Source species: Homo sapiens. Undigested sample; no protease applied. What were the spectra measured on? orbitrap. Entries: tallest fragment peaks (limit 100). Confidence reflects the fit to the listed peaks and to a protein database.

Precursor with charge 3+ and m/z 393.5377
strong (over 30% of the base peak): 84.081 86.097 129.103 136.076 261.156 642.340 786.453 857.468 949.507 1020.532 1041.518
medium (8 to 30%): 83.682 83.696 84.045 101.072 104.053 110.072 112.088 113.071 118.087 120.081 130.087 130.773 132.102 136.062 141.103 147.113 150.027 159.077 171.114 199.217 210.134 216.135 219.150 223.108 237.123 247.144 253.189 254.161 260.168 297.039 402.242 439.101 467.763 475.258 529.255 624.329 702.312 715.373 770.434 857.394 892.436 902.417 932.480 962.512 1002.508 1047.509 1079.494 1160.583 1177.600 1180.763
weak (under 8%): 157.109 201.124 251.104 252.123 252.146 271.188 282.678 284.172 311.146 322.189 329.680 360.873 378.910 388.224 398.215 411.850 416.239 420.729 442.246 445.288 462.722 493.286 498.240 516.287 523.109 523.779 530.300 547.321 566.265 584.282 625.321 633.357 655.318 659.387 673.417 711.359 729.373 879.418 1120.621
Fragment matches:
147.11 y1 +K
284.17 y2 +H
398.22 y3 +N
529.26 y4 +M
642.34 y5 +I
770.43 y6 +K
857.47 y7 +S
1020.53 y8 +Y
159.08 b2 +GT
129.10 y1-H2O
130.09 y1-NH3
420.73 y7-NH3 2+
84.08 immonium K-NH3
86.10 immonium L/I
104.05 immonium M
110.07 immonium H
136.08 immonium Y
Assignment: GTYSKIMNHK
Assignment confidence: near certain
Formula: C51H83N15O15S
Mass error: -0.1 ppm
Matched intensity: 38%
Bond coverage: 8 of 9
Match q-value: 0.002
Protein match: Rho-associated protein kinase 1 (ROCK1, Q13464)
Location: 285-294
Observed mass: 1177.591 Da
Residues the ladder does not order: G1-T2